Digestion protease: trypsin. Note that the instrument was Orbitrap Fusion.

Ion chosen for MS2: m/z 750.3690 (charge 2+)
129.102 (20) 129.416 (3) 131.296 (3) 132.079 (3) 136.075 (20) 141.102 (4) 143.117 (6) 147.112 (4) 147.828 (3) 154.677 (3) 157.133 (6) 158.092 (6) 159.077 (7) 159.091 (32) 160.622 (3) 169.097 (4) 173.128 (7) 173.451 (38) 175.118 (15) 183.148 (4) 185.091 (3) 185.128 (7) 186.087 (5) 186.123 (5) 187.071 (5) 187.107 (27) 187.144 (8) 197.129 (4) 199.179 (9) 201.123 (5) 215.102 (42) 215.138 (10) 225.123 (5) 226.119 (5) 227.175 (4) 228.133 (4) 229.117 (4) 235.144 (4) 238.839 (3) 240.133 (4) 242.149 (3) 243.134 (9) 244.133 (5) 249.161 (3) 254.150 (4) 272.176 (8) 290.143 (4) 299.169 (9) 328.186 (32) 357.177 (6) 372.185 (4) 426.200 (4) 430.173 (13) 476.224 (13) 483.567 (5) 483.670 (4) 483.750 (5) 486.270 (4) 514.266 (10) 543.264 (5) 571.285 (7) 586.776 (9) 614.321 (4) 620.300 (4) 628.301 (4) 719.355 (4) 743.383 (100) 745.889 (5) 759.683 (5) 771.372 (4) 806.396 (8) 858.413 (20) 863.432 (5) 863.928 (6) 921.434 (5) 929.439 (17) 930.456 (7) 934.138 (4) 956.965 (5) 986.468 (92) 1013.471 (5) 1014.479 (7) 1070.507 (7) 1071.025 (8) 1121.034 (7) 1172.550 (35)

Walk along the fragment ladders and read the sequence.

Precursor m/z = 750.3690, charge = 2+, neutral mass = 1498.723 Da.

From the C-terminus, the y series, with water plus one proton (19.018) as its origin:
y1 175.118: +156.100 = R
y2 290.143: +115.025 = D
y3 476.224: +186.081 = W
y ion 743.383: +267.159 = a stretch of undetermined residues
y ion 858.413: +115.030 = D
y ion 929.439: +71.026 = A
y ion 986.468: +57.029 = G
y ion 1172.550: +186.082 = W
Gap from the last y ion to MH+: 327.18 = a stretch of undetermined residues

Starting from a proton (1.007), the b series reads from the N-terminus:
b2 215.102: +214.095 = possibly D + V (order not shown)
b3 328.186: +113.084 = L/I
b4 514.266: +186.080 = W
b5 571.285: +57.019 = G

That gives (214.095 Da)LWGAD(267.159 Da)WDR; these steps do not settle the rest. Leu and Ile weigh the same, so both are written L.

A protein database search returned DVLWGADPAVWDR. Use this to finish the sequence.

DV weighs 214.095, for the gap of 214.095.
PAV weighs 267.158, for the gap of 267.159.
Total: 1498.720 Da calculated, 1498.723 Da from the precursor.

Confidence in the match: firm, 99%
Labelled peaks:
743.383: y(6)
986.468: y(9)
215.102: b(2)
1172.550: y(10)
328.186: b(3)
159.091: W immonium
187.107: a(2)
858.413: y(7)
929.439: y(8)
175.118: y(1)
476.224: y(3)
430.173: internal-WGAD
514.266: b(4)
586.776: y(10)++
571.285: b(5)
159.077: internal-AD-CO
158.092: y(1)-NH3
187.071: internal-AD
169.097: internal-PA
486.270: a(4)
290.143: y(2)
141.102: internal-PA-CO